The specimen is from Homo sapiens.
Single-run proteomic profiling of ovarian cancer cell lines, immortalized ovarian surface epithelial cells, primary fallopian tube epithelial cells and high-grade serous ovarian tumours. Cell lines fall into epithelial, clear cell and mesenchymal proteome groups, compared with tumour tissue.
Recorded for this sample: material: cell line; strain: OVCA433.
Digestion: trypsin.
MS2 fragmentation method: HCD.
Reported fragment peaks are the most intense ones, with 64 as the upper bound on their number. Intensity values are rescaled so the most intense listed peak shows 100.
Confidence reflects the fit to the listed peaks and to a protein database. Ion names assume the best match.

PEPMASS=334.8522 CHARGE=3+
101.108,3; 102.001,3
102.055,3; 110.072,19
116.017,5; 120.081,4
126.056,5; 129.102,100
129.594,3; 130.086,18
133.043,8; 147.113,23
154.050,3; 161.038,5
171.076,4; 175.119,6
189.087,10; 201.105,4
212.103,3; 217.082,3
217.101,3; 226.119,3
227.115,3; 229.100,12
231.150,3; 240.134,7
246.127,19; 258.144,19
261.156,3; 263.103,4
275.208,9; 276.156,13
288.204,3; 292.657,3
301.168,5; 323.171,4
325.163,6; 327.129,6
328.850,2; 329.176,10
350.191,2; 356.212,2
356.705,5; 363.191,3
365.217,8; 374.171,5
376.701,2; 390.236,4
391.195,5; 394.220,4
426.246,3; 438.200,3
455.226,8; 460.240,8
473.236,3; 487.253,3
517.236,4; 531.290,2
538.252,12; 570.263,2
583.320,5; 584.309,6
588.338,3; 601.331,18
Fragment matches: 147.11 -> y1 +K; 275.21 -> y2 +K; 390.24 -> y3 +D; 601.33 -> y5 +PN; 301.17 -> y5++; 365.22 -> y6++ +K; 129.10 -> y1-H2O; 130.09 -> y1-NH3; 129.59 -> y2-NH3++; 487.25 -> y4-NH3; 583.32 -> y5-H2O; 584.31 -> y5-NH3; 292.66 -> y5-NH3++; 356.21 -> y6-H2O++; 356.71 -> y6-NH3++; 133.04 -> a1; 246.13 -> a2; 328.85 -> precursor-H2O+++; 329.18 -> precursor-NH3+++; 327.13 -> int(PND); 455.23 -> int(KPND); 101.11 -> immonium K
Likeliest peptide: C(+57.02)IKPNDKK
Reliability: secure
PTMs: carbamidomethylation on C1; Elemental formula: C42H75N13O13S; Calculated monoisotopic mass: 1001.5328 Da; Intensity explained: 55%; Order not fixed by the main ion series: C1-I2, P4-N5